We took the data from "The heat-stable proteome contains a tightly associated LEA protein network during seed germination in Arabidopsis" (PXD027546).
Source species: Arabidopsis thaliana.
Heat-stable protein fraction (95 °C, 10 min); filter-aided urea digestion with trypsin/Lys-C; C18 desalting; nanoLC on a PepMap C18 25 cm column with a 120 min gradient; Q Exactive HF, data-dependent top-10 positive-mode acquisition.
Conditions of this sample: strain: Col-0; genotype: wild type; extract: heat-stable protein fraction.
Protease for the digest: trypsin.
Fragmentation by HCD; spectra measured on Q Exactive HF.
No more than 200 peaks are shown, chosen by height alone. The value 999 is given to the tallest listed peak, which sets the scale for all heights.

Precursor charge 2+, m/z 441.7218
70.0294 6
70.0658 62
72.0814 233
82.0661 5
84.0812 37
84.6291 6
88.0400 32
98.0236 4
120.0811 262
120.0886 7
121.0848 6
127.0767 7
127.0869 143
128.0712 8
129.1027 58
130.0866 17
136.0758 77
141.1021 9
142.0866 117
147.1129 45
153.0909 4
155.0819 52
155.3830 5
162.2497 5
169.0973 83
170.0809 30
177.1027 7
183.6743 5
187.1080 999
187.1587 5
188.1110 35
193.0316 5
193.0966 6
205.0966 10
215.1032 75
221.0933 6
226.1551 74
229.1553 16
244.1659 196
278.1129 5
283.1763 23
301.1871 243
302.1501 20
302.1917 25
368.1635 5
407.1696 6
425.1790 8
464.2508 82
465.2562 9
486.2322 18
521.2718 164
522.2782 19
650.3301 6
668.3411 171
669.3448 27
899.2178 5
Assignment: DVFGYGPK
Reliability: firm
Modified residues: none; Molecular formula: C42H59N9O12; Monoisotopic mass: 881.4283 Da; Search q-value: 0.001; Neutral mass: 881.429 Da; Order not shown by the fragments: D1-V2
Fragment annotation:
187.1080 a2
120.0811 immonium F
301.1871 y3
72.0814 immonium V
244.1659 y2
668.3411 y6
521.2718 y5
127.0869 internal GP-CO
464.2508 y4
136.0758 immonium Y
215.1032 b2
226.1551 y2-H2O
70.0658 immonium P
129.1027 y1-H2O
155.0819 internal GP
147.1129 y1
84.0812 immonium K-NH3
188.1110 a2 isotope
88.0400 a1
669.3448 y6 isotope
302.1917 y3 isotope
283.1763 y3-H2O
522.2782 y5 isotope
130.0866 y1-NH3
205.0966 internal FG
465.2562 y4 isotope
425.1790 internal FGYG
177.1027 internal FG-CO
121.0848 immonium F isotope
193.0966 internal GY-CO
221.0933 internal GY
368.1635 internal FGY
278.1129 internal GYG